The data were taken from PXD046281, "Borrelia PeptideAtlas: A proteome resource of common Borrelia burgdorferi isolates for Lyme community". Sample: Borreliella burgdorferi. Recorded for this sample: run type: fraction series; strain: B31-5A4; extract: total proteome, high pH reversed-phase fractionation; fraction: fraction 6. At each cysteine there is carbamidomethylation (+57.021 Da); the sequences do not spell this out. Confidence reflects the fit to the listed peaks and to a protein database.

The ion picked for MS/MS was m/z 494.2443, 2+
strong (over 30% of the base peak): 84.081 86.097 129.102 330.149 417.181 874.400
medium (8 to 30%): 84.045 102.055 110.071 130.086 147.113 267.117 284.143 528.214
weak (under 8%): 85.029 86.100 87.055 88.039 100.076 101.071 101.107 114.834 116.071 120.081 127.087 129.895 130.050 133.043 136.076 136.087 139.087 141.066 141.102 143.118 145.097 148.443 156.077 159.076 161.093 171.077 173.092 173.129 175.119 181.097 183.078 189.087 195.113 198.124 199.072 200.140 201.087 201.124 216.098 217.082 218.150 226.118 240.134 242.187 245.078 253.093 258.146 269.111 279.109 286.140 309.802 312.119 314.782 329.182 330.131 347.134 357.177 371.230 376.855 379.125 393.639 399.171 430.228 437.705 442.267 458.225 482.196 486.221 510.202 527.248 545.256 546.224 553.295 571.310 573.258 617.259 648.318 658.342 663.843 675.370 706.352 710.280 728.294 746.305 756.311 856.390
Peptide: no reliable match